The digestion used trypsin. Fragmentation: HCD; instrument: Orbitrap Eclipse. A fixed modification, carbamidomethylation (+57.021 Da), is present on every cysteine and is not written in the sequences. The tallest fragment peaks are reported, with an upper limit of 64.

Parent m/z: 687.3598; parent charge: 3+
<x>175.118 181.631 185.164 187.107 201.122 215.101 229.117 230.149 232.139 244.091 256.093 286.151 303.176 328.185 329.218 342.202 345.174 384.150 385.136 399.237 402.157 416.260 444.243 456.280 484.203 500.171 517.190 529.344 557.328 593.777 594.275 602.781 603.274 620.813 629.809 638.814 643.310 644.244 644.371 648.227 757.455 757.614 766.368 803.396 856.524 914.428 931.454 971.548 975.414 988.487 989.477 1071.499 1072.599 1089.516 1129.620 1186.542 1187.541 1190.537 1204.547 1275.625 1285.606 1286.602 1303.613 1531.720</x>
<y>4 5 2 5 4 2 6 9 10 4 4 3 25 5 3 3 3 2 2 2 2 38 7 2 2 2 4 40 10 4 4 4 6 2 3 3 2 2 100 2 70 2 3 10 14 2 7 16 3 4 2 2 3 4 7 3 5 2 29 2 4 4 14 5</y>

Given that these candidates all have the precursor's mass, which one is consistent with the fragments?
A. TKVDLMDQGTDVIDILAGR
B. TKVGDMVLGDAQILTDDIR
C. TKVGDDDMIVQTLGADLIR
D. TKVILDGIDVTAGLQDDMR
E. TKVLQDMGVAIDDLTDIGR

(A)

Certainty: firm, 99%
Peak assignments: 175.118 (y1+), 232.139 (y2+), 303.176 (y3+), 416.260 (y4+), 529.344 (y5+), 644.371 (y6+), 757.455 (y7+), 856.524 (y8+), 971.548 (y9+), 1072.599 (y10+), 1129.620 (y11+), 230.149 (b2+), 329.218 (b3+), 444.243 (b4+), 557.328 (b5+), 803.396 (b7+), 931.454 (b8+), 1089.516 (b10+), 1204.547 (b11+), 602.781 (b11++), 1303.613 (b12+), 1531.720 (b14+), 766.368 (b14++), 286.151 (y3-NH3+), 399.237 (y4-NH3+), 914.428 (b8-NH3+), 1071.499 (b10-H2O+), 1186.542 (b11-H2O+), 593.777 (b11-H2O++), 1285.606 (b12-H2O+), 1286.602 (b12-NH3+), 643.310 (b12-H2O++), 1275.625 (a12+), 187.107 (internal VD-CO), 201.122 (internal DL-CO), 215.101 (internal VD), 229.117 (internal DL), 244.091 (internal DQ), 328.185 (internal VDL), 342.202 (internal IDI), 456.280 (internal KVDL), 594.275 (b11-H2O++ 13C)